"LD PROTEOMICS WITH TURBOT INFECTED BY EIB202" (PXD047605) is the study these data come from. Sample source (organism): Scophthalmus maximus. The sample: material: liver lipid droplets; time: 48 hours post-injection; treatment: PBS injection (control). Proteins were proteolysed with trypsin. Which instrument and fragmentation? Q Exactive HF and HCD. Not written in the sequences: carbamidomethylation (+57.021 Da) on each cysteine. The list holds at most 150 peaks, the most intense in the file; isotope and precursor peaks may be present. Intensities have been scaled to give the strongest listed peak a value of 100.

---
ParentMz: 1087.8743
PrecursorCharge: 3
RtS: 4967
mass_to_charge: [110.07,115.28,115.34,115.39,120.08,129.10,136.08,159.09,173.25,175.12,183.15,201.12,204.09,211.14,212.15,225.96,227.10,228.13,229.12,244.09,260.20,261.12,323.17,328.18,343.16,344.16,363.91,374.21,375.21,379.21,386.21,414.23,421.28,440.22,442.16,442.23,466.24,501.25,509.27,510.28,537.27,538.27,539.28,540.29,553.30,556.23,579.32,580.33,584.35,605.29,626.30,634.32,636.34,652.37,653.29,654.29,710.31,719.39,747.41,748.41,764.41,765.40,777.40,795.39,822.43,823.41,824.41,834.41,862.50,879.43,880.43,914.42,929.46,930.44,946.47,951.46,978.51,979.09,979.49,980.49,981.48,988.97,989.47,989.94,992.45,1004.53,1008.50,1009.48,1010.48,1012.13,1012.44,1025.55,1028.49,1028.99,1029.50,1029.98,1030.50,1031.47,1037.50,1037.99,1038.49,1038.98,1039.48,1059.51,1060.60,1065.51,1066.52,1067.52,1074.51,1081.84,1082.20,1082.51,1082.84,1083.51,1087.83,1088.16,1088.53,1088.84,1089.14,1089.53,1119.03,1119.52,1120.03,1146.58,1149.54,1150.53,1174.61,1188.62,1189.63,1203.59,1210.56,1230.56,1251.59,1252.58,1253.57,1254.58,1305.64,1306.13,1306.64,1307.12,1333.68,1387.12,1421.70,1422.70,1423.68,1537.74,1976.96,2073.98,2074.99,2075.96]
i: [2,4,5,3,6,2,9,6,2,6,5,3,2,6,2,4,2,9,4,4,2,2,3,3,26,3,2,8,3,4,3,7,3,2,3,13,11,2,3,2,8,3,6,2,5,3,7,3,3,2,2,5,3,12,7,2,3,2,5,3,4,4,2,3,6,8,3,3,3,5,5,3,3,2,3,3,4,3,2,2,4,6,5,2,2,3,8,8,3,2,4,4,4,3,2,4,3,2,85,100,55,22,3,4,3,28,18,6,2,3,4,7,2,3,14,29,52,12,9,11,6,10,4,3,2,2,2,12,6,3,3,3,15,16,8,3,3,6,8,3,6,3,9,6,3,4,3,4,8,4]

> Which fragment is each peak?
| m/z | ion |
|---|---|
| 120.08 | F immonium |
| 136.08 | Y immonium |
| 159.09 | W immonium |
| 175.12 | y1 |
| 183.15 | int PI-CO |
| 201.12 | int IS |
| 211.14 | int PI |
| 212.15 | int PI M+1 |
| 228.13 | b2 |
| 244.09 | int QD |
| 261.12 | int YP |
| 323.17 | int PPQ |
| 343.16 | b3 |
| 344.16 | b3 M+1 |
| 374.21 | y6-H2O(2+) |
| 379.21 | y3 |
| 414.23 | a4 |
| 421.28 | int PIPI |
| 440.22 | int IYY |
| 442.23 | b4 |
| 466.24 | y4 |
| 537.27 | int PIYY |
| 539.28 | b5 |
| 540.29 | b5 M+1 |
| 579.32 | y5 |
| 580.33 | y5 M+1 |
| 626.30 | y11(2+) |
| 634.32 | int PIYYP |
| 652.37 | b6 |
| 653.29 | int PPQSQD |
| 654.29 | int PPQSQD M+1 |
| 747.41 | int PIPIYY |
| 765.40 | y6 |
| 822.43 | y7 |
| 862.50 | b8 |
| 951.46 | y8 |
| 988.97 | y18(2+) |
| 989.47 | y18(2+) M+1 |
| 1008.50 | y9 |
| 1025.55 | b9 |
| 1028.49 | y19-H2O(2+) |
| 1028.99 | y19-H2O(2+) M+1 |
| 1037.50 | y19(2+) |
| 1037.99 | y19(2+) M+1 |
| 1038.49 | y19(2+) M+2 |
| 1038.98 | y19(2+) M+3 |
| 1065.51 | y10 |
| 1066.52 | y10 M+1 |
| 1067.52 | y10 M+2 |
| 1082.20 | prec-NH3(3+) |
| 1119.03 | y20(2+) |
| 1188.62 | b10 |
| 1189.63 | b10 M+1 |
| 1251.59 | y11 |
| 1305.64 | y23(2+) |
| 1421.70 | y13 |
| 1422.70 | y13 M+1 |
| 1976.96 | y18 |
| 2073.98 | y19 |
| 2074.99 | y19 M+1 |

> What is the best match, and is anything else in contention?
VQDVPIPIYYPPQSQDGLWGGEGWISGFR 99%

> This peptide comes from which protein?
Large ribosomal subunit protein bL28m (F2P81_017139, A0A6A4SDT1), residues 1235 to 1263 (other genes whose proteins hold it: 2).

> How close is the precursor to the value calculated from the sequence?
Calculated m/z 1087.8716 implies an error of +2.4 ppm.

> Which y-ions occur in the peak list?
y1, y3, y4, y5, y6, y7, y8, y9, y10, y11, y13, y18, y19, y20 and y23.